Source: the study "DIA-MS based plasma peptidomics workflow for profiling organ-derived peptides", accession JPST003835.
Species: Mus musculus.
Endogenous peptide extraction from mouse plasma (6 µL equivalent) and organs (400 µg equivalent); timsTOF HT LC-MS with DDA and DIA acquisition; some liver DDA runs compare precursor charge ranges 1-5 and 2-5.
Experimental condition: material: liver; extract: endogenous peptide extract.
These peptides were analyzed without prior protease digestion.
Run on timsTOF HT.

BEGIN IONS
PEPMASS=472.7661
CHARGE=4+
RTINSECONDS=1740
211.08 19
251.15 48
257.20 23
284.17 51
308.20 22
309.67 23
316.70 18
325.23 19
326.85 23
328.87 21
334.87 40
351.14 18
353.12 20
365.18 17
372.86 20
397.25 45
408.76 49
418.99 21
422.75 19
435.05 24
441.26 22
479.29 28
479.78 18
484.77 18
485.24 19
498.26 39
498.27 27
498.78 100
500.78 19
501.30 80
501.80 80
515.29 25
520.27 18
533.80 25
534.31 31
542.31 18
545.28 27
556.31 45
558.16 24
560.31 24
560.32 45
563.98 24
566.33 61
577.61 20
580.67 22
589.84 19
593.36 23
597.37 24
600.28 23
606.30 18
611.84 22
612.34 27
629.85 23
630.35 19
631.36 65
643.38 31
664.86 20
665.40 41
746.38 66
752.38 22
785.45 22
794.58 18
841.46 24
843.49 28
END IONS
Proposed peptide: SLKKSGELWLDAYLHK
Conf.: fairly confident
PTMs: none
Calculated mass: 1887.0254 Da
Mass error: +5.2 ppm
Bond coverage: 7 of 15
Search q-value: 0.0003
Protein's organism: Mus musculus
Measured neutral mass: 1887.035 Da
Stretches of unproven order: S1-L8, H15-K16
What each peak is:
284.17,y2
365.18,y6-NH3²⁺
397.25,y3
515.29,b9²⁺
560.32,y4
631.36,y5
664.86,b12²⁺
746.38,y6
841.46,y7-H2O
843.49,b8